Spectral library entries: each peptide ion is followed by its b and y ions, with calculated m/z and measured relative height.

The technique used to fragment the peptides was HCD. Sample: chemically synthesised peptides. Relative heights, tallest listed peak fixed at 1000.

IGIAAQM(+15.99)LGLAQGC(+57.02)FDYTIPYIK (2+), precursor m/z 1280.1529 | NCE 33
mz 147.113 abund 121 (y1),
mz 171.113 abund 41 (b2),
mz 260.197 abund 175 (y2),
mz 284.197 abund 45 (b3),
mz 355.234 abund 79 (b4),
mz 423.260 abund 95 (y3),
mz 520.313 abund 1000 (y4),
mz 701.365 abund 63 (b7),
mz 752.861 abund 135 (y12 2+),
mz 871.471 abund 63 (b9),
mz 897.508 abund 114 (y7)

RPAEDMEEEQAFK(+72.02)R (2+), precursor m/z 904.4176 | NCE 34
mz 175.119 abund 673 (y1),
mz 254.161 abund 256 (b2),
mz 375.235 abund 72 (y2),
mz 454.241 abund 190 (b4),
mz 479.700 abund 30 (b8 2+),
mz 522.303 abund 71 (y3),
mz 544.222 abund 81 (b9 2+),
mz 569.268 abund 941 (b5),
mz 593.341 abund 68 (y4),
mz 608.251 abund 116 (b10 2+),
mz 643.770 abund 89 (b11 2+),
mz 700.308 abund 80 (b6),
mz 721.399 abund 319 (y5),
mz 826.367 abund 75 (y13 2+),
mz 829.351 abund 196 (b7),
mz 850.442 abund 226 (y6),
mz 958.393 abund 243 (b8),
mz 979.484 abund 246 (y7),
mz 1087.436 abund 255 (b9),
mz 1108.527 abund 129 (y8),
mz 1215.495 abund 124 (b10),
mz 1239.567 abund 1000 (y9),
mz 1286.532 abund 263 (b11),
mz 1354.594 abund 205 (y10),
mz 1433.600 abund 324 (b12),
mz 1483.637 abund 118 (y11),
mz 1554.674 abund 247 (y12),
mz 1633.716 abund 167 (b13),
mz 1651.727 abund 576 (y13)

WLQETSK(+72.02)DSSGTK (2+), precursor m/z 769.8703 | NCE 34
mz 147.113 abund 138 (y1),
mz 248.160 abund 83 (y2),
mz 300.171 abund 517 (b2),
mz 305.182 abund 186 (y3),
mz 392.214 abund 323 (y4),
mz 428.229 abund 196 (b3),
mz 441.214 abund 50 (y8 2+),
mz 479.246 abund 670 (y5),
mz 491.738 abund 40 (y9 2+),
mz 557.272 abund 71 (b4),
mz 594.273 abund 627 (y6),
mz 794.389 abund 430 (y7),
mz 881.421 abund 771 (y8),
mz 982.469 abund 1000 (y9),
mz 1111.511 abund 878 (y10),
mz 1239.570 abund 719 (y11),
mz 1352.654 abund 251 (y12)

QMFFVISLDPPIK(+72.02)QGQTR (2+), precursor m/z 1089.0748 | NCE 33
mz 175.119 abund 54 (y1),
mz 260.106 abund 65 (b2),
mz 276.167 abund 7 (y2),
mz 407.175 abund 103 (b3),
mz 461.247 abund 22 (y4),
mz 548.809 abund 33 (y9 2+),
mz 554.243 abund 39 (b4),
mz 589.305 abund 23 (y5),
mz 653.312 abund 28 (b5),
mz 766.396 abund 11 (b6),
mz 789.421 abund 33 (y6),
mz 999.558 abund 32 (y8),
mz 1096.611 abund 1000 (y9),
mz 1211.638 abund 65 (y10),
mz 1324.722 abund 20 (y11),
mz 1411.754 abund 66 (y12),
mz 1524.838 abund 45 (y13),
mz 1623.906 abund 14 (y14),
mz 1770.975 abund 12 (y15)

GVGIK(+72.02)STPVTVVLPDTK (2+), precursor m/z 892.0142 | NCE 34
mz 147.113 abund 404 (y1),
mz 157.097 abund 190 (b2),
mz 214.119 abund 353 (b3),
mz 248.160 abund 448 (y2),
mz 327.203 abund 115 (b4),
mz 456.263 abund 55 (b9 2+),
mz 460.240 abund 1000 (y4),
mz 527.319 abund 59 (b5),
mz 573.324 abund 346 (y5),
mz 672.393 abund 177 (y6),
mz 872.509 abund 107 (y8),
mz 1068.630 abund 653 (y10),
mz 1169.678 abund 135 (y11),
mz 1256.710 abund 385 (y12),
mz 1456.826 abund 184 (y13)

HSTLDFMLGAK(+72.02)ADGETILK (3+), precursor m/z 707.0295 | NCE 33
mz 147.113 abund 349 (y1),
mz 187.144 abund 101 (y3 2+),
mz 225.098 abund 139 (b2),
mz 260.197 abund 360 (y2),
mz 373.281 abund 90 (y3),
mz 416.687 abund 65 (b7 2+),
mz 439.230 abund 91 (b4),
mz 473.229 abund 95 (b8 2+),
mz 474.329 abund 133 (y4),
mz 523.790 abund 66 (y9 2+),
mz 537.258 abund 48 (b10 2+),
mz 554.257 abund 421 (b5),
mz 660.393 abund 419 (y6),
mz 701.325 abund 802 (b6),
mz 775.420 abund 573 (y7),
mz 832.366 abund 922 (b7),
mz 846.457 abund 1000 (y8),
mz 945.450 abund 255 (b8),
mz 1002.471 abund 219 (b9),
mz 1046.573 abund 347 (y9),
mz 1073.508 abund 430 (b10),
mz 1117.610 abund 154 (y10),
mz 1174.631 abund 485 (y11),
mz 1273.625 abund 66 (b11),
mz 1287.715 abund 103 (y12)